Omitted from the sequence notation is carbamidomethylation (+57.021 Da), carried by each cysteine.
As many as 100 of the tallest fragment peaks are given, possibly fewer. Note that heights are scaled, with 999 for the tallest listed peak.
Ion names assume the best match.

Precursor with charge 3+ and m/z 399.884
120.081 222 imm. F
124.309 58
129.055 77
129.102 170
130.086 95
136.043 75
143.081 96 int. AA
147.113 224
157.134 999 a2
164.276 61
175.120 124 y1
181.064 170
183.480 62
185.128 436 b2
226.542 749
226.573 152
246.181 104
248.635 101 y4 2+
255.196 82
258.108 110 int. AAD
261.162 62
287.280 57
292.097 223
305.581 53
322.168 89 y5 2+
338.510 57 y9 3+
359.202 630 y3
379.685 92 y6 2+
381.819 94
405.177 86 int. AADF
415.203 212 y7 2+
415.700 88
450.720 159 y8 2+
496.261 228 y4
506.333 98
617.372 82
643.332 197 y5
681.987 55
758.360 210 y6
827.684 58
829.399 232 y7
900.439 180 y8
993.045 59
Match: ALLAADFHPSR
Chance of being right: 0.99
PTMs: none; Cleavages seen: 8 of 10; Protein match: Peptide hydrolase (FOMPIDRAFT_1115220, S8FQM2); Measured neutral mass: 1196.630 Da

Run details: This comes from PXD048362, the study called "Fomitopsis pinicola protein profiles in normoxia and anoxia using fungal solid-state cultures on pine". organism=Fomitopsis pinicola. Protease for the digest: trypsin. Note that the instrument was Orbitrap Exploris 480.